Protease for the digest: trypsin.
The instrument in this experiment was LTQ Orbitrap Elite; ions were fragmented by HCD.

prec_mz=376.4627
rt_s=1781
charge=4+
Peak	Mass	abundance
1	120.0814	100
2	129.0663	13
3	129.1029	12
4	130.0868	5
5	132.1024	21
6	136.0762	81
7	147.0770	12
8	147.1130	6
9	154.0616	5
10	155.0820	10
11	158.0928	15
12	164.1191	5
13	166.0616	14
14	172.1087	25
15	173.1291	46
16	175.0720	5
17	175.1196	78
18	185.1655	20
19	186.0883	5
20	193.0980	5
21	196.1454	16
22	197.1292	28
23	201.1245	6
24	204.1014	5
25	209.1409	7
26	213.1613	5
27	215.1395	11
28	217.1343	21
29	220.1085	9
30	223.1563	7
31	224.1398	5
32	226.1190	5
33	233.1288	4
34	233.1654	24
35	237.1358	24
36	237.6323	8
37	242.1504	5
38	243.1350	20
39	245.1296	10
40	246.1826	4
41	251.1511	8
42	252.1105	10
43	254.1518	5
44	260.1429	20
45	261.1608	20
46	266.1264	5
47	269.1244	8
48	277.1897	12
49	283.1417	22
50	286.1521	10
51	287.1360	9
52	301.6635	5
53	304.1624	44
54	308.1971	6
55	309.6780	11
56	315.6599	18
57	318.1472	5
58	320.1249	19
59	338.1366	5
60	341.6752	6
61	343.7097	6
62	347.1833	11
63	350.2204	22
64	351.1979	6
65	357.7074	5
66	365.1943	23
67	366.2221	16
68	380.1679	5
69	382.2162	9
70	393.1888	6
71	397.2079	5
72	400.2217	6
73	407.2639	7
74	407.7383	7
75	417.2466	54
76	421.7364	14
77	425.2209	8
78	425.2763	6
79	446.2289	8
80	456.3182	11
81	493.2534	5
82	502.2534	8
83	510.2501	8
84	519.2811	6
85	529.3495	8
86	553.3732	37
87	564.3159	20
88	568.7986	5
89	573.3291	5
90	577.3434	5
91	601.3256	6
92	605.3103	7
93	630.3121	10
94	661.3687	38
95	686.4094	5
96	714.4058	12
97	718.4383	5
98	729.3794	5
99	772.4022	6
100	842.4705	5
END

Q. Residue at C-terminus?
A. Arginine, written R.

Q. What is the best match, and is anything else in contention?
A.
#1 IVHINHQPFLER (99%)

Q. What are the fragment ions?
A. {"175.1196": "y(1)", "304.1624": "y(2)", "417.2466": "y(3)", "564.3159": "y(4)", "661.3687": "y(5)", "213.1613": "b(2)", "350.2204": "b(3)", "577.3434": "b(5)", "714.4058": "b(6)", "357.7074": "b(6) 2+", "842.4705": "b(7)", "421.7364": "b(7) 2+", "158.0928": "y(1)-NH3", "286.1521": "y(2)-H2O", "287.1360": "y(2)-NH3", "400.2217": "y(3)-NH3", "772.4022": "y(6)-NH3", "568.7986": "y(9)-NH3 2+", "185.1655": "a(2)", "686.4094": "a(6)", "365.1943": "internal HIN", "380.1679": "internal NHQ", "493.2534": "internal INHQ", "502.2534": "internal HINH", "510.2501": "internal HQPF", "120.0814": "imm. F"}

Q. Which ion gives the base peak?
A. The peak at m/z 120.0814 is imm. F: the immonium ion of phenylalanine.

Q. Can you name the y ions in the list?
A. y1, y2, y3, y4 and y5.

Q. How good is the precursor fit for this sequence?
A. The m/z should be 376.4611 in theory, so the error is +4.2 ppm.